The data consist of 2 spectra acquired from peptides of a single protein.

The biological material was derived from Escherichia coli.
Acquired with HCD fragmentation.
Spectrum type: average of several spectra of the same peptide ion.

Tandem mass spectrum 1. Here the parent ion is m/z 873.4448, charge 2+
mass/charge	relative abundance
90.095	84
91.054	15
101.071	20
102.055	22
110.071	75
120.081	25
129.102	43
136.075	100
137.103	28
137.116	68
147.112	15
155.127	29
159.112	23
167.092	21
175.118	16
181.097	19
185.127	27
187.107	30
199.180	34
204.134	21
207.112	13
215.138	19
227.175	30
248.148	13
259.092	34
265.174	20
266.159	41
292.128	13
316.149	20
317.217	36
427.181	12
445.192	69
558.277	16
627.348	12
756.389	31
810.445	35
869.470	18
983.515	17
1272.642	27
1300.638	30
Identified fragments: 101.071 is imm. Q | 102.055 is imm. E | 120.081 is imm. F | 136.075 is imm. Y | 137.116 is y1-H2O | 155.127 is y1 | 185.127 is b2 | 265.174 is y2-H2O | 266.159 is y2-NH3 | 627.348 is b5 | 756.389 is b6 | 869.470 is b7 | 983.515 is b8 | 1272.642 is a11 | 1300.638 is b11
Putative peptide: LAR[Label:13C(6)15N(4)]FEELNSTEYQK[Label:13C(6)15N(2)] (99%)

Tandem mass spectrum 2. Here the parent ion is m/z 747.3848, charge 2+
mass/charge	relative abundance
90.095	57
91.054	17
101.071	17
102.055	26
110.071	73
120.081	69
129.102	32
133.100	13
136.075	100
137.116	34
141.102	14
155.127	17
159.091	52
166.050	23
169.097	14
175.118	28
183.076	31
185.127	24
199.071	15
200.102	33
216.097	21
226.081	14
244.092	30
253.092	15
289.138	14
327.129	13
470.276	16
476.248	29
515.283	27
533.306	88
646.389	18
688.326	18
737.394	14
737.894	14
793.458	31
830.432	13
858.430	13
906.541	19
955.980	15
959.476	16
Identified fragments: 102.055 is imm. E | 120.081 is imm. F | 185.127 is y1 | 216.097 is a2 | 226.081 is b2-H2O | 244.092 is b2 | 327.129 is b3-H2O | 533.306 is y5 | 646.389 is y6 | 793.458 is y7 | 906.541 is y8
Putative peptide: NETNELFIPPGPR[Label:13C(6)15N(4)] (99%)

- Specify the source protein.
  Energy-dependent translational throttle protein EttA (ettA, P0A9W3).

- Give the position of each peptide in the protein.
  LARFEELNSTEYQK (291-304), NETNELFIPPGPR (306-318).

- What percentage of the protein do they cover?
  5%, that is 27 of 555 residues.